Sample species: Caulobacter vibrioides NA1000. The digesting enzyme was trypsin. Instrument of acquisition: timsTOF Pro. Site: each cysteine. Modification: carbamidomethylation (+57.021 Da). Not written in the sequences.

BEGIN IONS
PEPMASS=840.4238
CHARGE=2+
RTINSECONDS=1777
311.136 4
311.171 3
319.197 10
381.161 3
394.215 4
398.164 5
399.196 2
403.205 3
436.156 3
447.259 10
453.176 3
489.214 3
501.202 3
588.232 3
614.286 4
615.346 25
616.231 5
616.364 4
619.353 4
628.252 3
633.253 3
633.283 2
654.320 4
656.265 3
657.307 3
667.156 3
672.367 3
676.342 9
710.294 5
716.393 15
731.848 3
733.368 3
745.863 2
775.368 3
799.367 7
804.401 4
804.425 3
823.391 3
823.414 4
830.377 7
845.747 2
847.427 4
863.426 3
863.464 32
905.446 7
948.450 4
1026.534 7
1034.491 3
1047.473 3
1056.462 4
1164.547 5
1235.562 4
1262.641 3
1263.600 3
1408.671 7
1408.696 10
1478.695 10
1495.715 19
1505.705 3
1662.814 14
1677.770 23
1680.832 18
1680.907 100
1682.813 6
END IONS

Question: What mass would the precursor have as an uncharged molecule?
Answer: Evaluating 2 × (m/z − 1.00728) gives 1678.833 Da.

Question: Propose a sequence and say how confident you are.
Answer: IASGPNNYFTPAQTAK
Match probability: 99%

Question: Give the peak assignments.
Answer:
ion	m/z
b(4)-H2O	311.171
y(3)	319.197
y(4)	447.259
y(6)	615.346
b(7)	654.320
y(12)++	676.342
y(7)	716.393
y(15)-NH3++	775.368
b(8)-H2O	799.367
y(8)	863.464
y(9)	1026.534
b(10)-H2O	1047.473
y(13)	1408.696
y(14)-NH3	1478.695
y(14)	1495.715
Probable co-eluting peptide: EAGASVEETADGCIIR (2+, m/z 839.39): y(6) 733.368, y(7) 804.401, y(8) 905.446, y(9) 1034.491